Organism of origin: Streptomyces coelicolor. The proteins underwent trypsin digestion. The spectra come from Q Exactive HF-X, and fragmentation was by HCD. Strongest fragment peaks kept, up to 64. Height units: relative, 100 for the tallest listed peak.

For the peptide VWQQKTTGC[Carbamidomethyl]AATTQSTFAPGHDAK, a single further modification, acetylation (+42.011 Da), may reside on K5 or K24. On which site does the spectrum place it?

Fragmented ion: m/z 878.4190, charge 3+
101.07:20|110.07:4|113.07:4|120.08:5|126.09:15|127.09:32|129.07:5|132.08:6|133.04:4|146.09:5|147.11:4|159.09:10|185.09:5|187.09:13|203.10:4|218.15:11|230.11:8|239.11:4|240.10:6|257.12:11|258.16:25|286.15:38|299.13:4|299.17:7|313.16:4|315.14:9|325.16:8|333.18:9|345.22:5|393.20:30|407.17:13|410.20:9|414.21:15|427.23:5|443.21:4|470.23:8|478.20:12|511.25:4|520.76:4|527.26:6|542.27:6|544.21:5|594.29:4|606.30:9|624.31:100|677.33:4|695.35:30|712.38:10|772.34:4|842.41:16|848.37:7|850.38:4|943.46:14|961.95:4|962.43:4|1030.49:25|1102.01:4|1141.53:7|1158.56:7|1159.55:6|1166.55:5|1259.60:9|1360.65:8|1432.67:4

Modification at K5 explains y6 at 624.31, y7 at 695.35 and y10 at 1030.49; modification at K24 does not. VWQQK[Acetyl]TTGC[Carbamidomethyl]AATTQSTFAPGHDAK, modified at K5.

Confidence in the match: 99%
Peak labels:
y6: 624.31
b2: 286.15
y7: 695.35
a2: 258.16
y10: 1030.49
imm(Q): 101.07
y8: 842.41
b3: 414.21
imm(K(ac)-NH3): 126.09
y9: 943.46
int(PGHD): 407.17
int(PGHDA): 478.20
y2: 218.15
int(QQ): 257.12
imm(W): 159.09
b5: 712.38
int(WQ): 315.14
y3: 333.18
y12: 1259.60
y6-H2O: 606.30
y4: 470.23
int(TQ): 230.11
y13: 1360.65
y11-NH3: 1141.53
y11: 1158.56
int(QK[Acetyl]): 299.17
b4: 542.27
y5: 527.26
int(TT-H2O): 185.09
imm(F): 120.08
int(QQK[Acetyl]): 427.23
imm(C(cam)): 133.04
y1: 147.11
y7-H2O: 677.33
y21-NH3++: 1102.01
imm(H): 110.07
int(TT): 203.10